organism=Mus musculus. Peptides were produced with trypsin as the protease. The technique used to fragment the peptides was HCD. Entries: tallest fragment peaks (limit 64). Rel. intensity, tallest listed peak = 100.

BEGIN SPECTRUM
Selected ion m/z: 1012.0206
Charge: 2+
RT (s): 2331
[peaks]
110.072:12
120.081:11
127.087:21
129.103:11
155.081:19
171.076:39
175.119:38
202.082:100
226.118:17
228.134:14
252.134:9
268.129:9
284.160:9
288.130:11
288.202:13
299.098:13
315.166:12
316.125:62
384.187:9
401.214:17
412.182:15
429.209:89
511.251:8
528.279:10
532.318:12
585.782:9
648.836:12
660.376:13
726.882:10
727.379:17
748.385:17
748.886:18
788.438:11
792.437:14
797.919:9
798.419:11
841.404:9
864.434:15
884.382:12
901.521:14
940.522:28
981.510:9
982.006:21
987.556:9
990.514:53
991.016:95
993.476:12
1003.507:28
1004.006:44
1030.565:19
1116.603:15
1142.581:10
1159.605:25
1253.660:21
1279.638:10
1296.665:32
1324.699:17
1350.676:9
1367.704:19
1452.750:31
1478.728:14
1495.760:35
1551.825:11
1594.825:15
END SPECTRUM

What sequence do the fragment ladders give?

With a charge of 2+, the precursor at m/z 1012.0206 amounts to 2022.027 Da as a neutral molecule.

y ions, from the C-terminus, starting at water plus a proton (19.018):
y1 175.119: +156.101 = R
y2 288.202: +113.083 = L/I
y4 532.318: +244.116 = perhaps F + P, or L/I + M (order unknown)
y5 660.376: +128.058 = Q
y6 788.438: +128.062 = Q
y7 901.521: +113.083 = L/I
y8 1030.565: +129.044 = E
y9 1159.605: +129.040 = E
y10 1296.665: +137.060 = H
y11 1367.704: +71.039 = A
y? 1495.760: +128.056 = perhaps Q, or A + G (order unknown)
y? 1594.825: +99.065 = V
From the final y ion to the whole peptide (MH+): 428.21 = an unread stretch

From a start of one proton (1.007), the b ions read from the N-terminal end:
b2 202.082: +201.075 = perhaps N + S (order unknown)
b3 316.125: +114.043 = N
b4 429.209: +113.084 = L/I
b5 528.279: +99.070 = V
b? 727.379: +199.100 = perhaps A + Q (order unknown)
b? 864.434: +137.055 = H
b? 993.476: +129.042 = E

These steps get as far as {201.075}NLV{128.056}AHEELQQ{244.116}LR, leaving the gaps open. Leu and Ile weigh the same, so both are written L.

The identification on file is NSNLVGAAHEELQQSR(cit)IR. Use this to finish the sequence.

NS accounts for the 201.075 gap (calc. 201.075).
GA accounts for the 128.056 gap (calc. 128.059).
SR(cit) accounts for the 244.116 gap (calc. 244.117).
The peptide's calculated mass is 2022.024 Da.

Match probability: 90%
Assigned peaks: 110.072 (imm. H), 175.119 (y1+), 202.082 (b2+), 228.134 (NL internal), 288.130 (a3+), 288.202 (y2+), 299.098 (b3-NH3+), 315.166 (SNL internal), 316.125 (b3+), 401.214 (a4+), 412.182 (b4-NH3+), 429.209 (b4+), 511.251 (b5-NH3+), 528.279 (b5+), 532.318 (y4+), 648.836 (y10++), 660.376 (y5+), 727.379 (b8+), 748.385 (y13++), 748.886 (y13++ iso1), 788.438 (y6+), 797.919 (y14++), 798.419 (y14++ iso1), 864.434 (b9+), 901.521 (y7+), 993.476 (b10+), 1003.507 (precursor-NH3++), 1004.006 (precursor-NH3++ iso1), 1030.565 (y8+), 1142.581 (y9-NH3+), 1159.605 (y9+), 1279.638 (y10-NH3+), 1296.665 (y10+), 1350.676 (y11-NH3+), 1367.704 (y11+), 1478.728 (y13-NH3+), 1495.760 (y13+), 1594.825 (y14+)